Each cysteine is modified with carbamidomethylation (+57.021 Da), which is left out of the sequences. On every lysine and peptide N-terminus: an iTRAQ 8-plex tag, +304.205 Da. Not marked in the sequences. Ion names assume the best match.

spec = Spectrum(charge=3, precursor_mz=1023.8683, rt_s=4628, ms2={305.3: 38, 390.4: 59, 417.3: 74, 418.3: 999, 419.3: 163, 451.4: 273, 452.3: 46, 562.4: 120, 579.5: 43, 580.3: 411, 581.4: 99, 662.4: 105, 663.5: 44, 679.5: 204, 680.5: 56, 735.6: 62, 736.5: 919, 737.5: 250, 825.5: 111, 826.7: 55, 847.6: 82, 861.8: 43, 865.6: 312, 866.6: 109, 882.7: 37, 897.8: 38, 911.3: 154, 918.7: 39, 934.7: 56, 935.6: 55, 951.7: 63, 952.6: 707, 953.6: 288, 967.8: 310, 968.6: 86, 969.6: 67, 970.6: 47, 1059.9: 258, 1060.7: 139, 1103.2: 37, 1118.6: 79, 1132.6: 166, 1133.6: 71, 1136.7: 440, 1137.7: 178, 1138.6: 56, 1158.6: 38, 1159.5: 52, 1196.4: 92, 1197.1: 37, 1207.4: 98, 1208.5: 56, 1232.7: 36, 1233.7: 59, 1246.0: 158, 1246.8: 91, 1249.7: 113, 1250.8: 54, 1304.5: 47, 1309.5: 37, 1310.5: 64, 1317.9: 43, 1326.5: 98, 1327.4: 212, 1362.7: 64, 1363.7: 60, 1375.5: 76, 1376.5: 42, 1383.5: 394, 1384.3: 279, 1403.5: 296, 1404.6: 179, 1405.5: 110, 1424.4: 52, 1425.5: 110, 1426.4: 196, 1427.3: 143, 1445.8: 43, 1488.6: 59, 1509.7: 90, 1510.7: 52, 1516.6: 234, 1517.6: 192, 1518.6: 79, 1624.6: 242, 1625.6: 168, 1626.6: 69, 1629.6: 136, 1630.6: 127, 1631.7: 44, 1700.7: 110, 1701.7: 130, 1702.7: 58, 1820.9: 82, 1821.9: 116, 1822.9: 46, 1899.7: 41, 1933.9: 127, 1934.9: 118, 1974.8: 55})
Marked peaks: 451.4: y1, 580.3: y2, 679.5: y3, 736.5: y4, 865.6: y5, 952.6: y6, 1136.7: y8, 1249.7: y9, 1445.8: y11, 1326.5: y21^2, 418.3: b1, 662.4: b3, 825.5: b4, 1132.6: b7, 1233.7: b8, 1362.7: b9, 1509.7: b10, 1820.9: b13, 911.3: b13^2, 1933.9: b14, 967.8: b14^2, 1059.9: b16^2, 1103.2: b17^2, 1196.4: b19^2, 1246.0: b20^2, 562.4: y2-18, 847.6: y5-18, 1118.6: y8-18, 1232.7: y9-17, 951.7: b6-18, 1158.6: b18-18^2, 390.4: a1, 419.3: b1 iso1, 452.3: y1 iso1, 581.4: y2 iso1, 663.5: b3 iso1, 680.5: y3 iso1, 737.5: y4 iso1, 826.7: b4 iso1, 866.6: y5 iso1, 953.6: y6 iso1, 1133.6: b7 iso1, 1137.7: y8 iso1, 1250.8: y9 iso1, 1363.7: b9 iso1, 1510.7: b10 iso1, 1934.9: b14 iso1
Shortlist:
* IPFYGSYTEM[Oxidation]DPVIIASEGVEK (confidence 99%)
Mods: oxidation on M10
Error: -1.5 ppm
Backbone bonds with an ion: 16 of 21
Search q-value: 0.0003
Protein: Signal recognition particle subunit SRP54 (Srp54, Q6AYB5)
Measured neutral mass: 3068.583 Da

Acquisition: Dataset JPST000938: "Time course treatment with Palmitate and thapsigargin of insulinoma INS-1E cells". Species: Rattus rattus. Sample conditions: material: INS-1E insulinoma cells; strain: INS-1E. Protein digestion was performed with trypsin. MS/MS on LTQ Orbitrap Velos, fragmentation by CID. Expect fragment mass errors of up to 0.5 m/z.